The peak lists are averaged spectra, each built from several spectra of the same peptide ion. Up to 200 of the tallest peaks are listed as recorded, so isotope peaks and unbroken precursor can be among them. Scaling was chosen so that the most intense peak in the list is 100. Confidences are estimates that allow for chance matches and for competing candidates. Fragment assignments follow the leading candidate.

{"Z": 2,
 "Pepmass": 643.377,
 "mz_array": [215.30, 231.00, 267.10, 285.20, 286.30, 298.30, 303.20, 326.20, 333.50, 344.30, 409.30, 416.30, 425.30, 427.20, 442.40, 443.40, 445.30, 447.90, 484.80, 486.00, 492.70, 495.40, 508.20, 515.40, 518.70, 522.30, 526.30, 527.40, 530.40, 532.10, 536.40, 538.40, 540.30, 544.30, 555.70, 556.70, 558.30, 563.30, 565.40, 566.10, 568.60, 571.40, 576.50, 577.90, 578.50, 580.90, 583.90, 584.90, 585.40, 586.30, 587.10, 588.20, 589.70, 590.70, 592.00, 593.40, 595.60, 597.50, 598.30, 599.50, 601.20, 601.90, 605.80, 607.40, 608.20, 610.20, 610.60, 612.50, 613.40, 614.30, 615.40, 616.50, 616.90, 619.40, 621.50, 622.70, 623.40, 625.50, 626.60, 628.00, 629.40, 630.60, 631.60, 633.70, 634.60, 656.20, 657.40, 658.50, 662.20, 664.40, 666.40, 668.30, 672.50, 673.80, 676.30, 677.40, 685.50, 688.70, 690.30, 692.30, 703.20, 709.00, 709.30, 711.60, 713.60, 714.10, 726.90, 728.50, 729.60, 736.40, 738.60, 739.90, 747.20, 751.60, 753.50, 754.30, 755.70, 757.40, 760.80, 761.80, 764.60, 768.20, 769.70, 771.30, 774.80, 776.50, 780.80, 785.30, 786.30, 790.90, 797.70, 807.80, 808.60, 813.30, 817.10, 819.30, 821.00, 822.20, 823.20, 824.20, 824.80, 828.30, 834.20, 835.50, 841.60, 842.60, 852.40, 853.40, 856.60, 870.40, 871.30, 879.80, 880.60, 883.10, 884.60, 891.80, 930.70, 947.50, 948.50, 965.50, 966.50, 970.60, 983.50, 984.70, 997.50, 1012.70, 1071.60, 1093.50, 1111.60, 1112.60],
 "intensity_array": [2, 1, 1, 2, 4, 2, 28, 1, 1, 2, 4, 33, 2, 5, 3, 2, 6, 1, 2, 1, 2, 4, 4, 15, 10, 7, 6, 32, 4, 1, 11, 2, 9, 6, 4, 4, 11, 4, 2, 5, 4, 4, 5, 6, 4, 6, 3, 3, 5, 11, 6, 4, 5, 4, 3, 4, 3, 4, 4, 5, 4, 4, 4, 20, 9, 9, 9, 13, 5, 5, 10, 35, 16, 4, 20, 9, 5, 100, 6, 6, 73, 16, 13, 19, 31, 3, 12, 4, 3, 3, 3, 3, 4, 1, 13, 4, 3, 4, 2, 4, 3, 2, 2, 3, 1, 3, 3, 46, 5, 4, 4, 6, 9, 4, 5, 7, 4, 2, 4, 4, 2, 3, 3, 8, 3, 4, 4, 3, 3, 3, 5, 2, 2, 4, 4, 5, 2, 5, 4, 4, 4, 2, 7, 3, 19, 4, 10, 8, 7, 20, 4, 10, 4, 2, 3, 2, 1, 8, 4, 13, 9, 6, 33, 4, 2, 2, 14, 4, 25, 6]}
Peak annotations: 303.20 (y2) | 416.30 (y3) | 515.40 (y4) | 629.40 (y5) | 728.50 (y6) | 841.60 (y7) | 970.60 (y8) | 1071.60 (y9) | 536.40 (y9++) | 445.30 (b4) | 558.30 (b5) | 657.40 (b6) | 771.30 (b7) | 870.40 (b8) | 983.50 (b9) | 1111.60 (b10) | 527.40 (y9-H2O++) | 427.20 (b4-H2O) | 540.30 (b5-H2O) | 965.50 (b9-H2O) | 634.60 (p-H2O++) | 630.60 (y5 isotope) | 658.50 (b6 isotope) | 729.60 (y6 isotope) | 842.60 (y7 isotope) | 871.30 (b8 isotope) | 966.50 (b9-H2O isotope) | 1112.60 (b10 isotope)
Candidate: ITTELVNVLQR - 99%
From protein: Small ribosomal subunit protein mS29 (rsm23, O59677)
Protein's organism: Schizosaccharomyces pombe
Stretches of unproven order: I1-T2

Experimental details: Source organism: Schizosaccharomyces pombe. The method of fragmentation was CID. Fragments were measured at unit resolution, so match them within 0.5 m/z.